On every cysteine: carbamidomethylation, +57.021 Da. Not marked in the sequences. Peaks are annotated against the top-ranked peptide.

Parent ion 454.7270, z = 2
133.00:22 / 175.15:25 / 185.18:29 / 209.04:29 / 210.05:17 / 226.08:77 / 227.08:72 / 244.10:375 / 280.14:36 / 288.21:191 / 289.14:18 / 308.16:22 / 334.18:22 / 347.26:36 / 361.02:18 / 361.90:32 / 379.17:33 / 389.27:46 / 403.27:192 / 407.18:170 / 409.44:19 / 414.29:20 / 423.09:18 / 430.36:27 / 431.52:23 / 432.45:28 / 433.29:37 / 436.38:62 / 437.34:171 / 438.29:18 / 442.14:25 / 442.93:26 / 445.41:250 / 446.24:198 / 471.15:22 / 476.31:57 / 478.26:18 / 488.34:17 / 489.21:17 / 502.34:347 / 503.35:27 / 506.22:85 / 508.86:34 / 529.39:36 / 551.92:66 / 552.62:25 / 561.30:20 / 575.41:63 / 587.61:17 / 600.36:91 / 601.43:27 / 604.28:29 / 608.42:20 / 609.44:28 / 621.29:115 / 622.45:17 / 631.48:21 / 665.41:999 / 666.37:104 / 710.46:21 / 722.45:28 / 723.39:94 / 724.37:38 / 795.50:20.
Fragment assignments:
175.15	y1
288.21	y2
403.27	y3
502.34	y4
665.41	y5
244.10	b2
407.18	b3
506.22	b4
621.29	b5
226.08	b2-H2O
389.27	b3-H2O
604.28	b5-NH3
379.17	a3
503.35	y4 isotope
622.45	b5 isotope
666.37	y5 isotope
Likeliest peptide: DQYVDLR, 0.99
PTMs: none; Elemental formula: C39H61N11O14; Calculated mass: 907.4399 Da; Precursor error: -0.5 ppm; Intensity explained: 58%; Bond coverage: 5 of 6; Stretches of unproven order: D1-Q2

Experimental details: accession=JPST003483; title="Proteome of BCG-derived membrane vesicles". Taxon: Mycobacterium tuberculosis variant bovis BCG. The sample: strain: BCG; material: membrane vesicles; extract: SDS-PAGE in-gel tryptic digest. Digested with trypsin. MS instrument: LTQ Orbitrap Velos Pro. Fragments were measured at unit resolution, so match them within 0.5 m/z.